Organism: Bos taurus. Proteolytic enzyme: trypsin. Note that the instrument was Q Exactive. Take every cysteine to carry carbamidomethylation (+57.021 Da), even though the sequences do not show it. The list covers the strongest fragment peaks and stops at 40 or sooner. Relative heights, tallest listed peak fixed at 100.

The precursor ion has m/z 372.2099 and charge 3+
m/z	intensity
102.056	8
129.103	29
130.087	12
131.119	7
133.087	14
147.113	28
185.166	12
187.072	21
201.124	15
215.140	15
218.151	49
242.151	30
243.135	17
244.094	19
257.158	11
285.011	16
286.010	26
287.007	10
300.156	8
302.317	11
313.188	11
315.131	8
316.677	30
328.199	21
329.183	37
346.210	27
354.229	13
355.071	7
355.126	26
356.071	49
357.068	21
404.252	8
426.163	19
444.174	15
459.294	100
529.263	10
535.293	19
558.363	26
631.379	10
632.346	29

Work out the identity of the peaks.
147.11 y1 | 218.15 y2 | 346.21 y3 | 459.29 y4 | 558.36 y5 | 243.14 b2 | 300.16 b3 | 129.10 y1-H2O | 130.09 y1-NH3 | 201.12 y2-NH3 | 328.20 y3-H2O | 329.18 y3-NH3 | 215.14 a2 | 244.09 int. GEG | 313.19 int. LQA | 315.13 int. GEGA | 102.06 E immonium

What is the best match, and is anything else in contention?
IEGEGAVLQAK
Match confidence: 99%

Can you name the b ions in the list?
b2 and b3.